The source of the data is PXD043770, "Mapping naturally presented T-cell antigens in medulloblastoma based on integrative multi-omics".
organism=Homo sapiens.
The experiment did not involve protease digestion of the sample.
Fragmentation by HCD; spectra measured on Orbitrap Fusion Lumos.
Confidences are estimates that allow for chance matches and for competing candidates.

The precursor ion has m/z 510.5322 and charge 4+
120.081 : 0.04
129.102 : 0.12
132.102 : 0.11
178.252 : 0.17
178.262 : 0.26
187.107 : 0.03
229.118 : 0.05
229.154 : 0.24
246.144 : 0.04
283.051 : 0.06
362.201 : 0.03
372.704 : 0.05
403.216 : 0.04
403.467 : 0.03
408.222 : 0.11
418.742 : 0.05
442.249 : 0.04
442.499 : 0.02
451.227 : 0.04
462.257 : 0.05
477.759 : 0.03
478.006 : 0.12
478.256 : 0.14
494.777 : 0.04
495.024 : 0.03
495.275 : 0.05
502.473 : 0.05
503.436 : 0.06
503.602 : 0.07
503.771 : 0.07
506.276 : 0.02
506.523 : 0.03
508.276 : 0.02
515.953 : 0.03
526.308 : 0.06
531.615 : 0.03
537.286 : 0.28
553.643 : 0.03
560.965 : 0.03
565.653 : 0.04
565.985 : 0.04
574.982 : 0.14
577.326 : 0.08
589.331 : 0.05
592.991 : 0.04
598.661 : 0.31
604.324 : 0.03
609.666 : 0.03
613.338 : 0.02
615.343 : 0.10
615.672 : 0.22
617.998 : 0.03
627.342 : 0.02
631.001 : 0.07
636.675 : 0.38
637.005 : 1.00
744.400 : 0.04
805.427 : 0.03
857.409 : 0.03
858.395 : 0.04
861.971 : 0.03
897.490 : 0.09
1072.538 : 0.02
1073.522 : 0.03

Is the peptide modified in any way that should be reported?
Yes, record oxidation on M2.

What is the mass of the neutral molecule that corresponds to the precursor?
Neutral mass: 2038.100 Da; formula: (m/z − 1.00728) × 4.

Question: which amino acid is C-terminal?
Leucine or isoleucine (L/I).

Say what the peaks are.
132.102 -> y1 | 246.144 -> y2 | 362.201 -> b5++ | 418.742 -> b6++ | 462.257 -> b7++ | 526.308 -> b8++ | 805.427 -> b13++ | 537.286 -> b13+++ | 861.971 -> b14++ | 574.982 -> b14+++ | 897.490 -> b15++ | 598.661 -> b15+++ | 636.675 -> b16+++ | 229.118 -> y2-NH3 | 506.276 -> precursor-NH3++++ | 506.523 -> precursor-NH3++++ isotope

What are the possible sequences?
RM[Oxidation]KKYLSKTGREDIANL - very strong

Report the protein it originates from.
Aconitate hydratase, mitochondrial (ACO2, Q99798), residues 302 to 318.

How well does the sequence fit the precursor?
With a calculated m/z of 510.5321, the error comes to +0.2 ppm.